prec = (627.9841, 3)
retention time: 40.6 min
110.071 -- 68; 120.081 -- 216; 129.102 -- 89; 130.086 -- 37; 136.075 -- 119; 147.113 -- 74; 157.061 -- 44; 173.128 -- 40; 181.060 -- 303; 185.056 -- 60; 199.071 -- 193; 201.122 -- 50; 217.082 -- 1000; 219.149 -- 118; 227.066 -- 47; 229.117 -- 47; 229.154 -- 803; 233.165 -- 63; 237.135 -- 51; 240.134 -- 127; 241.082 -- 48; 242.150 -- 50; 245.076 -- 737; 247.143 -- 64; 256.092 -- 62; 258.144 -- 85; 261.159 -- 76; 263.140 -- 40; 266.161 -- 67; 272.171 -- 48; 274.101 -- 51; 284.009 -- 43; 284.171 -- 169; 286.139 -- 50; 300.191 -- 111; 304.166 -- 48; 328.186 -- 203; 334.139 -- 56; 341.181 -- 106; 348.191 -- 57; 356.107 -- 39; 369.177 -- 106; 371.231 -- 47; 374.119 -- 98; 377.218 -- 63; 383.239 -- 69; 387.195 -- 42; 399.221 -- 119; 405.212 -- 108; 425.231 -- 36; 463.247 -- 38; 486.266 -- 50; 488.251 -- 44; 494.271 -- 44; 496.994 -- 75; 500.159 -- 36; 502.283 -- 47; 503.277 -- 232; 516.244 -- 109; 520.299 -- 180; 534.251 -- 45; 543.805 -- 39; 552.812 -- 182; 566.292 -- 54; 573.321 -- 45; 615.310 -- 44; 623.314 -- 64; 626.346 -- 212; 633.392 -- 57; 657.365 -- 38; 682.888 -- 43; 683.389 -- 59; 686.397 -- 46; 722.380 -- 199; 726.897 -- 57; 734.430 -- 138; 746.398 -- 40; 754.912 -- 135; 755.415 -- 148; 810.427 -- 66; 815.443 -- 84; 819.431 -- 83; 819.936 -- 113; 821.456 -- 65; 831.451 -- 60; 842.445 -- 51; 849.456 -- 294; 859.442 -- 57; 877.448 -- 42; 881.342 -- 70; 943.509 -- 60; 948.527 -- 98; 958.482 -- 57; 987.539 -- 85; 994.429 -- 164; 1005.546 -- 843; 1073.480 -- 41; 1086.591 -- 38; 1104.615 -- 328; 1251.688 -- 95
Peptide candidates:
  DEEGSLFVGVDTIHVHK, probability 99%
Elemental formula: C83H128N22O28; Precursor error: +1.9 ppm; Explained intensity: 62%; Observed mass: 1880.930 Da
Labelled peaks: 110.07 [imm(H)] | 120.08 [imm(F)] | 129.10 [y1-18] | 130.09 [y1-17] | 147.11 [y1] | 173.13 [internal SL-28] | 201.12 [internal SL] | 217.08 [a2] | 219.15 [internal FV-28] | 227.07 [b2-18] | 233.17 [internal LF-28] | 237.14 [internal HV] | 240.13 [internal GSL-18] | 245.08 [b2] | 247.14 [internal FV] | 256.09 [internal EGS-18] | 258.14 [internal GSL] | 261.16 [internal LF] | 266.16 [y2-18] | 274.10 [internal EGS] | 284.17 [y2] | 304.17 [internal FVG] | 348.19 [internal SLF] | 356.11 [b3-18] | 374.12 [b3] | 383.24 [y3] | 405.21 [internal GSLF] | 425.23 [y7^2+] | 494.27 [y9-18^2+] | 500.16 [b5-18] | 503.28 [y9^2+] | 520.30 [y4] | 543.81 [y10-18^2+] | 552.81 [y10^2+] | 626.35 [y11^2+] | 682.89 [y12^2+] | 683.39 [y12^2+ iso1] | 734.43 [y6] | 746.40 [y14-17^2+] | 754.91 [y14^2+] | 755.42 [y14^2+ iso1] | 810.43 [y15-18^2+] | 819.43 [y15^2+] | 819.94 [y15^2+ iso1] | 831.45 [y7-18] | 849.46 [y7] | 948.53 [y8] | 987.54 [y9-18] | 1005.55 [y9] | 1104.62 [y10] | 1251.69 [y11]

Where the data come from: The sample is from Homo sapiens. Fragmentation technique: HCD.